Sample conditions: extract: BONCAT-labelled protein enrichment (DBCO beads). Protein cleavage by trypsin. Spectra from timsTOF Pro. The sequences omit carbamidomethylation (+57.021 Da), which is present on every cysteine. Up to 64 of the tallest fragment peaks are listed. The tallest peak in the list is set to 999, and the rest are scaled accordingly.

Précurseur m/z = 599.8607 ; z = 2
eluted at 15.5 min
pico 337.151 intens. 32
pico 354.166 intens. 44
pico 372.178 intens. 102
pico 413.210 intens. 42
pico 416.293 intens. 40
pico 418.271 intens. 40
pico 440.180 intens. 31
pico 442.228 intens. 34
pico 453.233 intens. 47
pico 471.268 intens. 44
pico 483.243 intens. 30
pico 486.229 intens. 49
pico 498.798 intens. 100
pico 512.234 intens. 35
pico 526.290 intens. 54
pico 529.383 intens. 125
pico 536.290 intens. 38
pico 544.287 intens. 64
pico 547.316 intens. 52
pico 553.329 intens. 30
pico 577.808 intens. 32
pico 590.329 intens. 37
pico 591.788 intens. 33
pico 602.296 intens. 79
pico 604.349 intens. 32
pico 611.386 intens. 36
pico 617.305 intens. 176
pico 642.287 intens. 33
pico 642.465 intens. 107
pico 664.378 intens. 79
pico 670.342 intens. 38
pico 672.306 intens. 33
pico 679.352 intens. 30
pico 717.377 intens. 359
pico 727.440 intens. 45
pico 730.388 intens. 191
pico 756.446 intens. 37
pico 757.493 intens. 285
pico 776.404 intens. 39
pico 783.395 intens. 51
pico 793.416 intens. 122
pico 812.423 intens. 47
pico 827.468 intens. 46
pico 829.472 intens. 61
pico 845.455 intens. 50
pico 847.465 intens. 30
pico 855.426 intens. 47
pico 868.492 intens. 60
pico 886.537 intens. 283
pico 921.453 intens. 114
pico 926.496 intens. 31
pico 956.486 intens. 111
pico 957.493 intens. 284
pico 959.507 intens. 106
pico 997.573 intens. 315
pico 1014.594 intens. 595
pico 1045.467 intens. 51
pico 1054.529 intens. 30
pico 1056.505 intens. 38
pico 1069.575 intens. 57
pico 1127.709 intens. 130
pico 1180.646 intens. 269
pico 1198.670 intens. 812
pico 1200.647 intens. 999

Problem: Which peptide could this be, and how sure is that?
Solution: ALQEDILLRK, very strong

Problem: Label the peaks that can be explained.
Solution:
m/z 416.29: y3+
m/z 529.38: y4+
m/z 642.47: y5+
m/z 757.49: y6+
m/z 886.54: y7+
m/z 1014.59: y8+
m/z 442.23: b4+
m/z 670.34: b6+
m/z 997.57: y8-NH3+
m/z 498.80: y8-H2O++